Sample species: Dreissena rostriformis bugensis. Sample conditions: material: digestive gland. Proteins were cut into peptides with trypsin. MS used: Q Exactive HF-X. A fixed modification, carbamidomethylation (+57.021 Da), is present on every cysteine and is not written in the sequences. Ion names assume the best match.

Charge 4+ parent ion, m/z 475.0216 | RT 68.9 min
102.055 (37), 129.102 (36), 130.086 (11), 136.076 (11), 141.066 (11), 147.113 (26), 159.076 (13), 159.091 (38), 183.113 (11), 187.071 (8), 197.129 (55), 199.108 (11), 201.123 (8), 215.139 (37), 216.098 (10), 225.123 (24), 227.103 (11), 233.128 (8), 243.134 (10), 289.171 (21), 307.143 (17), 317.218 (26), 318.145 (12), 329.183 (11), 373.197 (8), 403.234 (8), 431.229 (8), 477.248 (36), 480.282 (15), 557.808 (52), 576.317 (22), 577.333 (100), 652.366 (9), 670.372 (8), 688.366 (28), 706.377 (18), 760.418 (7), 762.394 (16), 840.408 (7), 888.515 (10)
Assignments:
147.113,y1
760.418,y6
888.515,y7
557.808,y9^2
670.372,b6
762.394,b13^2
129.102,y1-H2O
130.086,y1-NH3
652.366,b6-H2O
102.055,a1
201.123,a2
329.183,LTN internal
Ranking:
1. EVLTNLIPEKQEEVKK: 0.85
2. other: 0.15
Mods: none
Formula: C84H145N21O28
Monoisotopic mass: 1896.0568 Da
Bonds covered: 6 of 15